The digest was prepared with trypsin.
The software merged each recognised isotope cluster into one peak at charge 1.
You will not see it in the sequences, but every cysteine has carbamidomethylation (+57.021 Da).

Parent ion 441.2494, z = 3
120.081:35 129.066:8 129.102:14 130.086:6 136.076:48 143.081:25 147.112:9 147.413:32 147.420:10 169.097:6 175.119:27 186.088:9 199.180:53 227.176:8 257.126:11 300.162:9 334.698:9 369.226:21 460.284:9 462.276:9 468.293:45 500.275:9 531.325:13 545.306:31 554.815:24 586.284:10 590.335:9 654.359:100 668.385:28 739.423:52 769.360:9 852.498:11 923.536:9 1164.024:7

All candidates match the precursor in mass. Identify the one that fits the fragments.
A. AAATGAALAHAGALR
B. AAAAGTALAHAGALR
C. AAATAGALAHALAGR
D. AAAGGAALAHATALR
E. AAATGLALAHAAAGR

D: AAAGGAALAHATALR.

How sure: 99%
Peak labels:
m/z 654.359: b9
m/z 739.423: y7
m/z 668.385: y6
m/z 175.119: y1
m/z 143.081: b2
m/z 554.815: y12++
m/z 531.325: y5
m/z 257.126: internal AAGG
m/z 852.498: y8
m/z 590.335: y13++
m/z 462.276: y9++
m/z 923.536: y9
m/z 334.698: y6++
m/z 460.284: y4
m/z 186.088: internal AGG
m/z 129.066: internal AG